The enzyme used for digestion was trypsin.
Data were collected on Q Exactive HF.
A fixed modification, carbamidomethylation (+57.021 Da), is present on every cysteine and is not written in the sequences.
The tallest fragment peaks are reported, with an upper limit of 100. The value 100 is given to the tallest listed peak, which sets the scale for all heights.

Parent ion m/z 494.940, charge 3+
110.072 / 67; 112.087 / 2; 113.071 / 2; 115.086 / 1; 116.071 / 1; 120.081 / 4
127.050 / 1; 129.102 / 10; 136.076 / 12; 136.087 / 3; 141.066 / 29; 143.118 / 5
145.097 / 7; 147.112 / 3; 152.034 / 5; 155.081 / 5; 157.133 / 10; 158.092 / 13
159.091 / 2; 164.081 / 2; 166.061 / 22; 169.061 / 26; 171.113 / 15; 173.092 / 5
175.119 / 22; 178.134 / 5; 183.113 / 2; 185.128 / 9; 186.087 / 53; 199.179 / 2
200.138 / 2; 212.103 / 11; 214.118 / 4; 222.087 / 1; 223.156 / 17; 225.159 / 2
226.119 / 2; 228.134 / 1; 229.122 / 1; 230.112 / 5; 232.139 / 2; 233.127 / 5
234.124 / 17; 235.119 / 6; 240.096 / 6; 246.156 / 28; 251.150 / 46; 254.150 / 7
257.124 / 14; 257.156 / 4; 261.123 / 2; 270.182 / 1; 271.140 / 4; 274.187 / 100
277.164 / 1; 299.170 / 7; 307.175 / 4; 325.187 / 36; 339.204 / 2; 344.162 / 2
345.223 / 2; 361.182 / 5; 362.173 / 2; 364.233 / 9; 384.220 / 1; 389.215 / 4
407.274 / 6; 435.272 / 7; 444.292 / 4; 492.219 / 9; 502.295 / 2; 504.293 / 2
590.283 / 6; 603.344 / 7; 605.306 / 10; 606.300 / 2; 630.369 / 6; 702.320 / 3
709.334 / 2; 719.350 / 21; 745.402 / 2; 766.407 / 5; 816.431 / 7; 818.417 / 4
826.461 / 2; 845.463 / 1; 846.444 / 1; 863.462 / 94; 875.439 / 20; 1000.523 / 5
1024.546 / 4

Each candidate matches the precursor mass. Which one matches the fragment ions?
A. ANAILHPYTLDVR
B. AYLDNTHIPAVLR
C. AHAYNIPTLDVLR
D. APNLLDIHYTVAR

Choice A, ANAILHPYTLDVR. The counts of b and y ions that match are 10 for A, 1 for B, 2 for C and 3 for D.

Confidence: secure
Annotated peaks: 274.187 -> y(2); 863.462 -> y(7); 110.072 -> imm(H); 186.087 -> b(2); 251.150 -> internal LH; 169.061 -> b(2)-NH3; 175.119 -> y(1); 223.156 -> internal LH-CO; 257.124 -> b(3); 158.092 -> a(2); 136.076 -> imm(Y); 157.133 -> internal AI-CO; 185.128 -> internal AI; 364.233 -> internal ILH; 603.344 -> y(5); 435.272 -> internal AILH; 299.170 -> internal NAI; 240.096 -> b(3)-NH3; 590.283 -> internal PYTLD; 235.119 -> internal HP; 766.407 -> y(6); 1000.523 -> y(8); 233.127 -> internal PY-CO; 389.215 -> y(3); 362.173 -> internal PYT; 112.087 -> imm(R-NH3); 261.123 -> internal PY; 502.295 -> y(4); 344.162 -> internal PYT-H2O